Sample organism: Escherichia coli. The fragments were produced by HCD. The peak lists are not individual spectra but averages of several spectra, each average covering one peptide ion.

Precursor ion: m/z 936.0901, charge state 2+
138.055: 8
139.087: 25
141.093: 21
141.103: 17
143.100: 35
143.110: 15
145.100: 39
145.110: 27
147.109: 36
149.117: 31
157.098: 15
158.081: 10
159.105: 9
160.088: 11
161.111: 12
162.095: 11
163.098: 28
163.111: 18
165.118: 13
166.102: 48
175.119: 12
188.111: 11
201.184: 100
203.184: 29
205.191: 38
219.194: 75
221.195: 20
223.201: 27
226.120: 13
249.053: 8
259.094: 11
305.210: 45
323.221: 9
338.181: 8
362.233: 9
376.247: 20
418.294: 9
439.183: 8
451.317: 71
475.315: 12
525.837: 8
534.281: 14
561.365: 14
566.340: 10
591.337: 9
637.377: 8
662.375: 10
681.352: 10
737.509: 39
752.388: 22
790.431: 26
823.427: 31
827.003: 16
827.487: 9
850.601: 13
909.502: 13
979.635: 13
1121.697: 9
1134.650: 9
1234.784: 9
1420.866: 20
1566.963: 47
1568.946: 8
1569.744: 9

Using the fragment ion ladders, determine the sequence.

With a charge of 2+, the precursor at m/z 936.0901 amounts to 1870.166 Da as a neutral molecule.

y ions: C-terminus first, starting mass water plus a proton (19.018):
y1 451.317: +432.299 = K(+304.21)
y2 566.340: +115.023 = D
y3 637.377: +71.037 = A
y? 1134.650: +497.273 = an unresolved gap
Interval from the last y ion to the full peptide (MH+): 736.52 = K(+304.21) with the terminal +304.21

In the b series, reading runs from the N-terminus and begins at a proton (1.007):
b1 737.509: +736.502 = K(+304.21) with the terminal +304.21
b2 850.601: +113.092 = L/I
b3 979.635: +129.034 = E
b5 1121.697: +142.062 = a gap consistent with A + A
b6 1234.784: +113.087 = L/I
b? 1420.866: +186.082 = a mass that would fit W, or A + D, or E + G, or S + V
The whole peptide (MH+ - H2O) lies 432.30 above the last b ion, matching K(+304.21)

These singly charged ions give only part of the sequence: [iTRAQ8plex]-K[iTRAQ8plex]LE<gap 142.062>LADK[iTRAQ8plex]. Mass does not tell L from I, so L stands for either.

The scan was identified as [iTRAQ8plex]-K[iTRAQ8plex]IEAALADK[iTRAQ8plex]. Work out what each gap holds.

- AA: calculated 142.074, observed 142.062
Whole peptide: calculated 1870.166 Da, measured 1870.166.

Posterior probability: 0.99
Fragment annotation: 305.21: whole tag; 451.32: y1; 525.84: b4^2; 561.37: b5^2; 566.34: y2; 637.38: y3; 737.51: b1; 850.60: b2; 979.64: b3; 1121.70: b5; 1134.65: y8; 1234.78: b6; 1420.87: b8